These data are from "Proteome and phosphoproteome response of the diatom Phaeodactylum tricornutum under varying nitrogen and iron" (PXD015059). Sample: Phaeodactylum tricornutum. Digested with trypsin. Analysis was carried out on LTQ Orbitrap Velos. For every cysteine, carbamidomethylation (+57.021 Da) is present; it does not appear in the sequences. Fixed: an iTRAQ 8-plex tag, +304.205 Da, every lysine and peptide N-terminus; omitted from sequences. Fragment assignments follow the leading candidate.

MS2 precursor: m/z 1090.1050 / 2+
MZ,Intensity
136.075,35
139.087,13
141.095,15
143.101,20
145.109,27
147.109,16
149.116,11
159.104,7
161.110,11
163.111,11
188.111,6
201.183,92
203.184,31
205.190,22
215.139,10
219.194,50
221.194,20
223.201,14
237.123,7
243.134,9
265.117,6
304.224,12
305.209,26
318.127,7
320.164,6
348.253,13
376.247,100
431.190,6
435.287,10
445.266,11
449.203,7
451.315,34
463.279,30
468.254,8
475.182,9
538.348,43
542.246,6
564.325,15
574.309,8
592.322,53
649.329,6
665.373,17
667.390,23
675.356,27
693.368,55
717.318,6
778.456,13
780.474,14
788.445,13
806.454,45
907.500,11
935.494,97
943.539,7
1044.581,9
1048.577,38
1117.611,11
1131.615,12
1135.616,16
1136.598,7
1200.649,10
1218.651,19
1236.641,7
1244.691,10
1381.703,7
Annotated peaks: 376.247 is b1, 935.494 is b6, 693.368 is b4, 592.322 is b3, 806.454 is b5, 538.348 is y2, 1048.577 is b7, 136.075 is imm Y, 451.315 is y1, 463.279 is b2, 675.356 is b4-18, 305.209 is intact tag, 667.390 is y3, 1218.651 is b9-18, 665.373 is a4, 1135.616 is b8, 564.325 is a3, 780.474 is y4, 788.445 is b5-18, 778.456 is a5, 348.253 is a1, 1131.615 is y7, 907.500 is a6, 445.266 is b2-18, 1244.691 is y8, 435.287 is a2, 215.139 is int TL, 243.134 is int LE, 1044.581 is y6, 574.309 is b3-18, 1381.703 is b10-18, 318.127 is int SQ[Deamidated]T, 237.123 is int TY-28, 943.539 is y5, 265.117 is int TY
Likeliest peptide: ASQ[Deamidated]TLELSTYLESK [high]
Mods: deamidation on Q3
Calculated mass: 2178.1881 Da
Backbone bonds with an ion: 13 of 13
Observed mass: 2178.195 Da
Order not fixed by the main ion series: none